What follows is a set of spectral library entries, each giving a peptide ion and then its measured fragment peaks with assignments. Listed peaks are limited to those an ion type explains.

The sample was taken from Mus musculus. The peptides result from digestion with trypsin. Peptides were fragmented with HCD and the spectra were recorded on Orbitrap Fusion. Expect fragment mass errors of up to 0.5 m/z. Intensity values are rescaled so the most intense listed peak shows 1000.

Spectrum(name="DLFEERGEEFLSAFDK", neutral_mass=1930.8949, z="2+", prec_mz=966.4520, peakList={
    129.12: (797, "y1-H2O"),
    147.01: (571, "y1"),
    211.06: (424, "b2-H2O"),
    262.05: (1000, "y2"),
    409.27: (397, "y3"),
    480.15: (366, "y4"),
    567.30: (460, "y5"),
    640.88: (280, "y11-H2O^2"),
    819.59: (290, "a7"),
    852.55: (473, "y14^2"),
    1252.52: (481, "b10"),
    1365.52: (518, "b11"),
    1366.68: (395, "b11 iso1")
})
Certainty: confident

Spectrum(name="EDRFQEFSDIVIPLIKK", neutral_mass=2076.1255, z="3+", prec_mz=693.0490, peakList={
    120.24: (186, "imm(F)"),
    201.13: (279, "b3^2"),
    275.13: (203, "y2"),
    299.84: (294, "y5^2"),
    388.18: (113, "y3"),
    403.24: (88, "b6^2"),
    568.91: (165, "b9-H2O^2"),
    598.36: (892, "y5"),
    599.46: (356, "y5 iso1"),
    676.24: (127, "b5"),
    711.45: (609, "y6"),
    712.44: (112, "y6 iso1"),
    787.36: (257, "b6-H2O"),
    805.27: (472, "b6"),
    806.32: (186, "b6 iso1"),
    810.65: (624, "y7"),
    811.59: (227, "y7 iso1"),
    923.69: (228, "y8"),
    924.74: (92, "y8 iso1"),
    935.42: (118, "b7-NH3"),
    952.30: (155, "b7"),
    1038.69: (210, "y9"),
    1125.78: (162, "y10"),
    1154.50: (1000, "b9"),
    1155.50: (374, "b9 iso1"),
    1267.55: (149, "b10"),
    1268.54: (109, "b10 iso1"),
    1366.63: (210, "b11"),
    1367.65: (94, "b11 iso1")
})
Certainty: confident